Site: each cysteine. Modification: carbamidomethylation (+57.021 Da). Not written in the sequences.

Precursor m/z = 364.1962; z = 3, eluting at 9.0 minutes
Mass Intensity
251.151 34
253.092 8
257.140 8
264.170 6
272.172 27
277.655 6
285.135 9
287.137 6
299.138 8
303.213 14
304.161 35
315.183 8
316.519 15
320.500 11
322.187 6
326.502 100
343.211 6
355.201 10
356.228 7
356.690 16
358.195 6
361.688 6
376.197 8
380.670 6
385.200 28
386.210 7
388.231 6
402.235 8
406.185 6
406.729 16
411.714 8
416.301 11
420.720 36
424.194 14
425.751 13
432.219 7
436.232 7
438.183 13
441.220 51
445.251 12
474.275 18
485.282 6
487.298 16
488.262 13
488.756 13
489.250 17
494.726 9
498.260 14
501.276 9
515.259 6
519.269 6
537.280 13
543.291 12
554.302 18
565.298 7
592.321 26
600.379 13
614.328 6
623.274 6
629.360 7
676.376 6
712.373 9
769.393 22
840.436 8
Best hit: IHAGGTLHER, very strong, 99%
Elemental formula: C46H75N17O14; Cleavages seen: 8 of 9; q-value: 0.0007; Precursor neutral mass: 1089.567 Da; Peptide ends: one end was not made by the enzyme; Order not shown by the fragments: E9-R10
Assignments: 251.151 b2, 277.655 y4²⁺, 287.137 y2-NH3, 304.161 y2, 322.187 b3, 326.502 y9³⁺, 356.690 y6²⁺, 358.195 p-H2O³⁺, 376.197 y7-H2O²⁺, 385.200 y7²⁺, 411.714 y8-H2O²⁺, 420.720 y8²⁺, 424.194 y3-NH3, 436.232 b5, 441.220 y3, 489.250 y9²⁺, 519.269 b6-H2O, 537.280 b6, 554.302 y4, 712.373 y6, 769.393 y7, 840.436 y8

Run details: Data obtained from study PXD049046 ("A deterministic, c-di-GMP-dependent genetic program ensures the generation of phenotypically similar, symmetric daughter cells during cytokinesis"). The specimen is from Myxococcus xanthus. The sample: material: cells; treatment: biotin 100 µM and cephalexin 35 µg/ml; time: 4 h; medium: 1% CTT liquid medium; extract: streptavidin enrichment of biotinylated proteins, on-bead tryptic digest. enzyme=trypsin. Spectra were recorded on Orbitrap Exploris 480 using HCD fragmentation.